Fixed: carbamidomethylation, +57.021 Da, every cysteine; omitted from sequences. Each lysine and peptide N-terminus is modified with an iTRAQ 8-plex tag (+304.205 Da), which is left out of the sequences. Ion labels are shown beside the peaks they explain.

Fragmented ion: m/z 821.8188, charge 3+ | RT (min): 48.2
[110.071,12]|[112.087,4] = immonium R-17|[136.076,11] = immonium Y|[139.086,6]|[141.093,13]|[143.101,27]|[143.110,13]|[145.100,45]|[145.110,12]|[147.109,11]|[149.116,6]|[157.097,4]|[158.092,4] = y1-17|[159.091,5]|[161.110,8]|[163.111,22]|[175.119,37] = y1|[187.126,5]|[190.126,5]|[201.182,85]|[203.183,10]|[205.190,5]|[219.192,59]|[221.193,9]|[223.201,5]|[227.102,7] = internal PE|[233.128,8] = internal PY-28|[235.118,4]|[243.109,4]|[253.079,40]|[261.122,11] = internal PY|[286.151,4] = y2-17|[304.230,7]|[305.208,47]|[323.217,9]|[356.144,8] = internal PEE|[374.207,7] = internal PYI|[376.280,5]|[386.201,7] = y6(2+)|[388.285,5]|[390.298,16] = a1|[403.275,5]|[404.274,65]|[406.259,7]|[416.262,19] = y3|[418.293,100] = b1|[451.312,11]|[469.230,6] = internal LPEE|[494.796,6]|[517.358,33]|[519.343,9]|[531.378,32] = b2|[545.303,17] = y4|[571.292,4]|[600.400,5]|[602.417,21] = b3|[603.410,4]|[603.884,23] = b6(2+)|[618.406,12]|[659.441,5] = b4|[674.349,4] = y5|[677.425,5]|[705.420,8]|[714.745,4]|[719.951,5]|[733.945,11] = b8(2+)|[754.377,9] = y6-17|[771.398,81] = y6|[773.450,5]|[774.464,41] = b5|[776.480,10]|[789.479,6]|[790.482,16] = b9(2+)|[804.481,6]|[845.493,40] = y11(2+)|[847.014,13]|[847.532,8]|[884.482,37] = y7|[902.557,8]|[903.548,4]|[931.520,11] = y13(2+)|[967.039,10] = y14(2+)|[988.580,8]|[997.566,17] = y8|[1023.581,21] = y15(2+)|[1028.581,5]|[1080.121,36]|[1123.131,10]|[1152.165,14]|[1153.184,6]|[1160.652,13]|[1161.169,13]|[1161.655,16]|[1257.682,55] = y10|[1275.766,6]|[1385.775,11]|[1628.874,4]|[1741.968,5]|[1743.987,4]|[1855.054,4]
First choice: ILAGDKPYILPEELQR
Posterior probability: 0.99
Lower-ranked matches: none found
Formula: C99[13C]14H187N27[15N]2O31
Precursor error: -0.5 ppm
Matched intensity: 44%
Bonds covered: 13 of 15
Taxon: Penaeus vannamei
Residues whose order the peaks leave open: P7-Y8, L14-Q15

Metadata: The sample is from Penaeus vannamei. Sample conditions: material: hepatopancreas; treatment: white spot syndrome virus infection; time: 12 h post infection. Proteolysis: trypsin. Instrument = Q Exactive HF.